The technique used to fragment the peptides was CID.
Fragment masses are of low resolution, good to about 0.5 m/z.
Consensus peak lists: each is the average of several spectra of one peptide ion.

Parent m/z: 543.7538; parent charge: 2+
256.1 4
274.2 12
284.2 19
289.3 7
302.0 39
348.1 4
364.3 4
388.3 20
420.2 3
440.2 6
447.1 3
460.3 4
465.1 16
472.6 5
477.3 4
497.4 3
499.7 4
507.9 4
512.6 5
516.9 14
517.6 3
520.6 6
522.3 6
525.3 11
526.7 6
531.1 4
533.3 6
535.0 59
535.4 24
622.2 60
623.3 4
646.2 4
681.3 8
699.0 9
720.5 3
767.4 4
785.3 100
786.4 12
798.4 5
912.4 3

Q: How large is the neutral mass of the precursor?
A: 1085.493 Da, i.e. (m/z − 1.00728) × 2.

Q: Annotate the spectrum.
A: 274.2 -> a2, 284.2 -> b2-H2O, 302.0 -> b2, 388.3 -> y3, 447.1 -> b3-H2O, 465.1 -> b3, 622.2 -> y5, 623.3 -> y5 isotope, 681.3 -> b5-H2O, 699.0 -> b5, 767.4 -> y6-H2O, 785.3 -> y6, 786.4 -> y6 isotope, 798.4 -> b6, 912.4 -> b7

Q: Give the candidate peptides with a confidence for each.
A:
1. DWYSFVNR [firm]

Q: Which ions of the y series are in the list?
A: y3, y5 and y6.

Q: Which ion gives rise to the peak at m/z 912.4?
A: Peak at m/z 912.4, assigned b7: the first 7 residues (DWYSFVN), charge 1+.